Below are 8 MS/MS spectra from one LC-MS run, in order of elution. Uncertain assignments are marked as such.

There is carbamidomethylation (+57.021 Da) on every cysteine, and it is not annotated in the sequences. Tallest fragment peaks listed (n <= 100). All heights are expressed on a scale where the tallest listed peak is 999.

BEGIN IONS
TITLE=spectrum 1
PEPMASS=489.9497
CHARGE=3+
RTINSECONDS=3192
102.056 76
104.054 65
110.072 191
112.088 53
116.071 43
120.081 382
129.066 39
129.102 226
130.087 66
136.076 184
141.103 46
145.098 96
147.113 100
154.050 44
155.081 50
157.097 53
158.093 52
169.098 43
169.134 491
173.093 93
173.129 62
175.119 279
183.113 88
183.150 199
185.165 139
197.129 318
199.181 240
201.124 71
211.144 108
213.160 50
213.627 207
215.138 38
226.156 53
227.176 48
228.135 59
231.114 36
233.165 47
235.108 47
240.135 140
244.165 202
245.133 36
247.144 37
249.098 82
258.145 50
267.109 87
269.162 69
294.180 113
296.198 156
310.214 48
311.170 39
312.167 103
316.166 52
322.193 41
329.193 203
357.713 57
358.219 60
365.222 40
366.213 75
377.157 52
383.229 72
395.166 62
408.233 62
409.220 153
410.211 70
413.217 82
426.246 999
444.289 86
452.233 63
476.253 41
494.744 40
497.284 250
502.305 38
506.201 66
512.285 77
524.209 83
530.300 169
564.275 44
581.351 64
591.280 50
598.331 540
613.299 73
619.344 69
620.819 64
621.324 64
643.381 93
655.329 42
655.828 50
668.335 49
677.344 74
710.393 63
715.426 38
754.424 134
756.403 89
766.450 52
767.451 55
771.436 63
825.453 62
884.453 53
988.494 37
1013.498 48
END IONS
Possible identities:
  PVVSFIAGVTAPPGR (confidence 0.99)
Modified residues: none
Calculated monoisotopic mass: 1466.8245 Da
Precursor error: +1.9 ppm
Intensity explained: 58%
Peak annotations: 112.088: imm R-NH3, 120.081: imm F, 129.066: internal AG, 129.102: internal GV-CO, 141.103: internal AP-CO, 145.098: internal TA-CO, 155.081: internal PG, 157.097: internal GV, 158.093: y1-NH3, 169.098: internal AP, 169.134: a2, 173.093: internal TA, 173.129: internal VT-CO, 175.119: y1, 183.113: internal VT-H2O, 197.129: b2, 201.124: internal VT, 213.627: y4++, 228.135: internal AGV, 235.108: internal SF, 240.135: internal GVT-H2O, 258.145: internal GVT, 296.198: b3, 312.167: y3-NH3, 329.193: y3, 365.222: b4-H2O, 383.229: b4, 408.233: y4-H2O, 409.220: y4-NH3, 426.246: y4, 497.284: y5, 502.305: a5, 512.285: b5-H2O, 530.300: b5, 598.331: y6, 643.381: b6, 754.424: y8, 771.436: b8, 825.453: y9

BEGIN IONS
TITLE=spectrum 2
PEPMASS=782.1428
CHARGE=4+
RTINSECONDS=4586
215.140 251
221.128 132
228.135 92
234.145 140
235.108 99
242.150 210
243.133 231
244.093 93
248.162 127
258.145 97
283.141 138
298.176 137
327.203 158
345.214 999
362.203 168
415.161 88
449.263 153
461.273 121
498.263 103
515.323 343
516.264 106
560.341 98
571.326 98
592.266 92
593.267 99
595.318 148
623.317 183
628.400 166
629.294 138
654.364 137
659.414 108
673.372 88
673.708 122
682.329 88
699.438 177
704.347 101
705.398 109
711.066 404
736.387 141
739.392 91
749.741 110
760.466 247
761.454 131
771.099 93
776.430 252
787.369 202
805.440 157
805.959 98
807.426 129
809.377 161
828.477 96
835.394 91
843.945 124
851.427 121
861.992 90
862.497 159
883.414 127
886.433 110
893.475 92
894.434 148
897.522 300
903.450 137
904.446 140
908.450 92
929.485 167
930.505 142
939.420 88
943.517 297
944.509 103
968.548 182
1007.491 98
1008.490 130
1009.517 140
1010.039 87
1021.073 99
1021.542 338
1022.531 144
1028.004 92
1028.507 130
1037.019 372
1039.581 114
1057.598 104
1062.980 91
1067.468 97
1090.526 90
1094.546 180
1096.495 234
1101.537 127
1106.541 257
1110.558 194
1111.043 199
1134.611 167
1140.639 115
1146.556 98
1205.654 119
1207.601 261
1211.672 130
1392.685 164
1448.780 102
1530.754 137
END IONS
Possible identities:
  TTIEAMASVFGGTQSLHTNSFDEALGLPTK at M+2 (confidence 0.90)
Modified residues: none
Calculated monoisotopic mass: 3122.5230 Da
Intensity explained: 33%
Peak annotations: 242.150: internal ALG, 248.162: y2, 258.145: internal ASV, 298.176: b3-H2O, 327.203: y3-H2O, 345.214: y3, 498.263: b5-H2O, 515.323: y5, 516.264: b5, 628.400: y6, 629.294: b6-H2O, 699.438: y7, 787.369: b8-H2O, 828.477: y8, 886.433: b9-H2O, 904.446: b9, 908.450: b18-NH3++, 929.485: y17++, 943.517: y9, 1008.490: y19++, 1028.004: y20-H2O++, 1028.507: y20-NH3++, 1037.019: y20++, 1090.526: b11-H2O, 1101.537: y21-H2O++, 1110.558: y21++, 1392.685: y13

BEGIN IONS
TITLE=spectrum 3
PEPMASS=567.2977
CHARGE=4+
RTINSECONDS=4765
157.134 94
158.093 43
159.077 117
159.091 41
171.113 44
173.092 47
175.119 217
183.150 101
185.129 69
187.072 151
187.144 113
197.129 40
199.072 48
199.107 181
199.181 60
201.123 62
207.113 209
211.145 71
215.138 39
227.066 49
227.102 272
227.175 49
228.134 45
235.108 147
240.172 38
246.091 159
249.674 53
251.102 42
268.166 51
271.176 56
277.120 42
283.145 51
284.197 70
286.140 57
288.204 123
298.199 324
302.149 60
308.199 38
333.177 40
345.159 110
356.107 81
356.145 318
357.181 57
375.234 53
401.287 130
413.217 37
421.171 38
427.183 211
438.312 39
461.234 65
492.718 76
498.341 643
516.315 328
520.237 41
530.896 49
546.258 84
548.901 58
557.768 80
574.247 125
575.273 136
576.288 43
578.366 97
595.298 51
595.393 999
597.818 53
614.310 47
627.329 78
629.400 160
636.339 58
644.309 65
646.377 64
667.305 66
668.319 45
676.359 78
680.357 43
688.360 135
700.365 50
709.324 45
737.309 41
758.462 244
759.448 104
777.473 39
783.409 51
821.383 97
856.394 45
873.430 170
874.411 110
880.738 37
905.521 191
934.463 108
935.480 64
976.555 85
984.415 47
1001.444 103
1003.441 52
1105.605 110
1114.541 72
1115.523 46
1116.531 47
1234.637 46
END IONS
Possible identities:
  AYVGEFPGIPEEAFYPPIIR at M+1 (confidence 0.99)
Modified residues: none
Calculated monoisotopic mass: 2264.1518 Da
Intensity explained: 48%
Peak annotations: 158.093: y1-NH3, 175.119: y1, 207.113: a2, 235.108: b2, 249.674: y4++, 268.166: internal PGI, 271.176: y2-NH3, 286.140: internal VGE, 288.204: y2, 298.199: y5++, 302.149: internal FPG, 308.199: internal PPI, 356.145: internal PEE, 401.287: y3, 427.183: internal PEEA, 498.341: y4, 520.237: b5, 574.247: internal PEEAF, 578.366: y5-NH3, 595.393: y5, 667.305: b6, 737.309: internal PEEAFY, 758.462: y6, 821.383: b8, 905.521: y7, 934.463: b9, 976.555: y8, 1105.605: y9, 1234.637: y10

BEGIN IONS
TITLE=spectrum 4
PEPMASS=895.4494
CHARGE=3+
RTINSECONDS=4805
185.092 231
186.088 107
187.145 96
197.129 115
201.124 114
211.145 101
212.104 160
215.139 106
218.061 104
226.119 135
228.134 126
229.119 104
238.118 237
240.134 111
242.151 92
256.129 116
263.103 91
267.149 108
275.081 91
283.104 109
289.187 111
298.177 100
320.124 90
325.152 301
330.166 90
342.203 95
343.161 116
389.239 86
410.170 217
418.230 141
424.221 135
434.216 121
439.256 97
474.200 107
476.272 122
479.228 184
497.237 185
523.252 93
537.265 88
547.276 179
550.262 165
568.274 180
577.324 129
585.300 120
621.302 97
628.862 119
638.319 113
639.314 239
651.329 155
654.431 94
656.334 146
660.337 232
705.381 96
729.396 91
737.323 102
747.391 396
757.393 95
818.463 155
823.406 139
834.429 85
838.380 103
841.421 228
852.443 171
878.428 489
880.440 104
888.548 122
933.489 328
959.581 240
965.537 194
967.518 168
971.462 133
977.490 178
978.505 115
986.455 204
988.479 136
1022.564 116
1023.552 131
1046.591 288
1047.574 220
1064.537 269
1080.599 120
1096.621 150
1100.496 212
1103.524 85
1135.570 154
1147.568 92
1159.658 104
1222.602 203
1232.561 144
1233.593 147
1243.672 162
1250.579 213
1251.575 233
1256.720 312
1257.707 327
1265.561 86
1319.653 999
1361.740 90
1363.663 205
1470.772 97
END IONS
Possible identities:
  QGNLTAAGQFFDIPSASVMSLEEAAK at M+2 (confidence 0.99)
Modified residues: none
Calculated monoisotopic mass: 2681.3007 Da
Intensity explained: 45%
Peak annotations: 186.088: b2, 201.124: y2-NH3, 238.118: internal PSA-H2O, 256.129: internal PSA, 283.104: b3-NH3, 289.187: y3, 298.177: internal IPS, 330.166: internal SLE, 343.161: internal PSAS, 410.170: internal FFD, 418.230: y4, 497.237: b5-NH3, 523.252: internal FFDI, 547.276: y5, 568.274: b6-NH3, 585.300: b6, 638.319: b7-H2O, 639.314: b7-NH3, 651.329: y13-H2O++, 656.334: b7, 660.337: y13++, 747.391: y7, 823.406: b9-H2O, 841.421: b9, 878.428: y8, 971.462: b10-NH3, 977.490: y9, 988.479: b10, 1064.537: y10, 1135.570: b11, 1222.602: y12, 1232.561: b12-H2O, 1250.579: b12, 1251.575: b12 isotope, 1319.653: y13, 1363.663: b13

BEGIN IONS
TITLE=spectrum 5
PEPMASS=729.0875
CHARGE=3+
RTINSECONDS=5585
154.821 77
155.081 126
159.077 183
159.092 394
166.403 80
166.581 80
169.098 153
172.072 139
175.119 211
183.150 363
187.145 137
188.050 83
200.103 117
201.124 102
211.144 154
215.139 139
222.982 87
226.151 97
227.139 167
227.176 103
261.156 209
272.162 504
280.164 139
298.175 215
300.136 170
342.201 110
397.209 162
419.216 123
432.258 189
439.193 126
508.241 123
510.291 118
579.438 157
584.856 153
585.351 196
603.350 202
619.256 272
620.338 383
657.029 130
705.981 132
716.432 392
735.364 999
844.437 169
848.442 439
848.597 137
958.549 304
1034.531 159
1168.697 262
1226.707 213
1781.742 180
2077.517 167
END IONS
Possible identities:
  GNPLSYTILGPIELIQTINK at M+1 (confidence 0.85)
Modified residues: none
Calculated monoisotopic mass: 2183.2202 Da
Intensity explained: 16%
Peak annotations: 172.072: b2, 261.156: y2, 584.856: y10++, 603.350: y5, 716.432: y6, 958.549: y8, 1168.697: y10

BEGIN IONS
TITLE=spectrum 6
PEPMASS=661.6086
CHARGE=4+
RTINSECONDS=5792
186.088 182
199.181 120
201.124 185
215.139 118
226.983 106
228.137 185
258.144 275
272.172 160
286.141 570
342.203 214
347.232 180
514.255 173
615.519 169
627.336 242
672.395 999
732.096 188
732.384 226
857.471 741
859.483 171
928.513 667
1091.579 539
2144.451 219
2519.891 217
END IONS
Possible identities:
  DGIIDLLAGTAGGIANVYAGQPLDTVK at M+1 (confidence 0.90)
Modified residues: none
Calculated monoisotopic mass: 2641.3963 Da
Intensity explained: 75%
Peak annotations: 186.088: internal AN, 201.124: internal TV, 228.137: internal GGI, 258.144: a3, 286.141: b3, 342.203: internal IID, 347.232: y3, 514.255: b5, 627.336: b6, 672.395: y6, 857.471: y8, 928.513: y9, 1091.579: y10

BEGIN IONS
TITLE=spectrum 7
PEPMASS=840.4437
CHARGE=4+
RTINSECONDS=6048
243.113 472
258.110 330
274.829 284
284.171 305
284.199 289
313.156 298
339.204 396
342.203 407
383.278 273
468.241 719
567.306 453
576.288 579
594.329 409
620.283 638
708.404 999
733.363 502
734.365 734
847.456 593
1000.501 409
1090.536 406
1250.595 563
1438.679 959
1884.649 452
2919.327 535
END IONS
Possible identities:
  DLLATLNQVEIGVLINNVGMSYEYPDVLHK at M+1 (confidence 0.55)
Peak annotations: 284.171: y2, 342.203: b3, 594.329: y5-NH3, 708.404: y6, 1000.501: y8, 1250.595: y10, 1438.679: y12

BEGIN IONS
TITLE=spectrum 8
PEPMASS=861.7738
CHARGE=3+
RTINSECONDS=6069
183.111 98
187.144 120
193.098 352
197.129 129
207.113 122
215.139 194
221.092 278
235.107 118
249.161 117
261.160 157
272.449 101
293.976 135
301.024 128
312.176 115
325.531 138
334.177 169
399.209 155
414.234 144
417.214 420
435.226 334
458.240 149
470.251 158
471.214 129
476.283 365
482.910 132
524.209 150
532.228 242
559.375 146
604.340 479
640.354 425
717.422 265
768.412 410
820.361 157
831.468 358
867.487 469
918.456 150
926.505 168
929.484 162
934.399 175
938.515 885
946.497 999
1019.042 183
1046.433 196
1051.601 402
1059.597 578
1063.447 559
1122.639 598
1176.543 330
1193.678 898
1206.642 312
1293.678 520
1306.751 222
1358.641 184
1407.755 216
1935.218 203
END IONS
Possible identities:
  YPMSGLGNNELLSFLDNLQSTLR at M+1 (confidence 0.99)
Modified residues: none
Calculated monoisotopic mass: 2581.2846 Da
Intensity explained: 36%
Peak annotations: 476.283: y4, 604.340: y5, 717.422: y6, 820.361: b8, 831.468: y7, 929.484: y8-NH3, 934.399: b9, 946.497: y8, 1046.433: b10-NH3, 1059.597: y9, 1063.447: b10, 1176.543: b11, 1206.642: y10, 1293.678: y11, 1358.641: b13-H2O

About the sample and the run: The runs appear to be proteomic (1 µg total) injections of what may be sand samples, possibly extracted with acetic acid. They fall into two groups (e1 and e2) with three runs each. The proteins were cleaved with trypsin. Dissociation method: HCD.